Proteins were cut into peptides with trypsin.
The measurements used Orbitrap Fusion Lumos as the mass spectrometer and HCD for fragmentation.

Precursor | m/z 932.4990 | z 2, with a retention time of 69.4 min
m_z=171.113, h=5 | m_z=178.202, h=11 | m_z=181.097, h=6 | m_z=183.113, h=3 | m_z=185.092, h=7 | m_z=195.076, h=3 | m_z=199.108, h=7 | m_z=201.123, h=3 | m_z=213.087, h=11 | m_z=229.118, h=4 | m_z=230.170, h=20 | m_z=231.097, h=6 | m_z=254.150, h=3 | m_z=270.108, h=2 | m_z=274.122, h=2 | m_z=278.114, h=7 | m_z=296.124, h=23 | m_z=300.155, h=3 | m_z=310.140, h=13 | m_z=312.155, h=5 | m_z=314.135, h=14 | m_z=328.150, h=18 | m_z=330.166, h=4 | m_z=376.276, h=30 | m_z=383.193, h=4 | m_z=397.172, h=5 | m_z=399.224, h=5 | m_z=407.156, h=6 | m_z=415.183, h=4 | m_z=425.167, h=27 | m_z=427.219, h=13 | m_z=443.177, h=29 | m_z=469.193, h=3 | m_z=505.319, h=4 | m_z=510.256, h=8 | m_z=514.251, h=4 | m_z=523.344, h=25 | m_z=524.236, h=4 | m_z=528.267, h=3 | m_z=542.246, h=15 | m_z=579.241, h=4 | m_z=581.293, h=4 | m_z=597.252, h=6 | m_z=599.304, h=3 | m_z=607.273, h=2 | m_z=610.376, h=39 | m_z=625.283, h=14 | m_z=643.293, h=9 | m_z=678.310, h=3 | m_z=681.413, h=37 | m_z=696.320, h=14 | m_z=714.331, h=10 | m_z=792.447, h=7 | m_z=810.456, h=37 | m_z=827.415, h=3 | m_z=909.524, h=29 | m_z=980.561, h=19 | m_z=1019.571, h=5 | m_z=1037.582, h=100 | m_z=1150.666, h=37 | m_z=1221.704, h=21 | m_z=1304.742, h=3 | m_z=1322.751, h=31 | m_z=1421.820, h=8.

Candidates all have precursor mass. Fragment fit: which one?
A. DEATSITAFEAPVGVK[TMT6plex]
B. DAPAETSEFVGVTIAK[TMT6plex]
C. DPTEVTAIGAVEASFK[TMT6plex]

It's C: DPTEVTAIGAVEASFK[TMT6plex].

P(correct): 99%
Assignments:
1037.582 y8
610.376 y3
1150.666 y9
681.413 y4
810.456 y5
1322.751 y11
376.276 y1
443.177 b4
909.524 y6
425.167 b4-H2O
523.344 y2
296.124 b3-H2O
1221.704 y10
230.170 intact tag
980.561 y7
328.150 internal PTE
542.246 b5
696.320 b7-H2O
314.135 b3
625.283 b6-H2O
427.219 internal PTEV
310.140 internal PTE-H2O
213.087 b2
714.331 b7
643.293 b6
1421.820 y12
199.108 internal PT
185.092 a2
792.447 y5-H2O
231.097 internal TE
181.097 internal PT-H2O
1019.571 y8-H2O
312.155 internal TEV-H2O
171.113 internal IG
514.251 a5
415.183 a4
524.236 b5-H2O
330.166 internal TEV
229.118 internal EV
599.304 internal PTEVTA
300.155 internal AVE
201.123 internal VT
528.267 internal PTEVT
195.076 b2-H2O
183.113 internal VT-H2O
1304.742 y11-H2O
827.415 b8